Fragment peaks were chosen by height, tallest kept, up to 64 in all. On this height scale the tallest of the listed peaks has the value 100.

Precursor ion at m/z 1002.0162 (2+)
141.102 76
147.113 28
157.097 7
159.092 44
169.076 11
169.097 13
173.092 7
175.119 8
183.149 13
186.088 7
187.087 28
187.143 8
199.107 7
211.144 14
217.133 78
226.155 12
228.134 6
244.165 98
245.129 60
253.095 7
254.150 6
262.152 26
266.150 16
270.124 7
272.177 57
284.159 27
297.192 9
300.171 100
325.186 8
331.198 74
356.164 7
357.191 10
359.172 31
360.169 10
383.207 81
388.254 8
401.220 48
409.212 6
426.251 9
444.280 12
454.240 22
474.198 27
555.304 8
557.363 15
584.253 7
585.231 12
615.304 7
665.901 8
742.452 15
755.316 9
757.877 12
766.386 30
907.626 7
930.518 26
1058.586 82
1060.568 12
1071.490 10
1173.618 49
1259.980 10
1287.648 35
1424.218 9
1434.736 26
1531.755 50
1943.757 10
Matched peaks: [(147.113, "y1 +K"), (244.165, "y2 +P"), (331.198, "y3 +S"), (444.280, "y4 +L"), (557.363, "y5 +L"), (742.452, "y7 +GQ"), (930.518, "y9 +ST"), (1058.586, "y11 +GA"), (1173.618, "y12 +N[Deamidated]"), (1287.648, "y13 +N"), (1434.736, "y14 +F"), (1531.755, "y15 +P"), (766.386, "y15^2+"), (300.171, "b2 +LW"), (401.220, "b3 +T"), (226.155, "y2-H2O"), (757.877, "y15-NH3^2+"), (383.207, "b3-H2O"), (454.240, "b4-H2O"), (272.177, "a2"), (141.102, "internal AP-CO"), (169.097, "internal AP"), (173.092, "internal TA"), (186.088, "internal GQ"), (217.133, "internal PF-CO"), (245.129, "internal PF"), (359.172, "internal WTA"), (474.198, "internal PFNN[Deamidated]"), (159.092, "immonium W")]
Likeliest peptide: LWTAPFNN[Deamidated]GASTGQLLSPK [0.99]
Mods: deamidation on N8
Elemental formula: C91H139N23O28
Monoisotopic mass: 2002.0160 Da
Mass error: +0.9 ppm
Intensity explained: 77%
Bonds covered: 14 of 18
Observed mass: 2002.018 Da

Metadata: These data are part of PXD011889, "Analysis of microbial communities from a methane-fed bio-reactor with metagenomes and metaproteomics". Proteins were cut into peptides with trypsin. Mass spectrometer: Q Exactive Plus. Fragmentation method: HCD.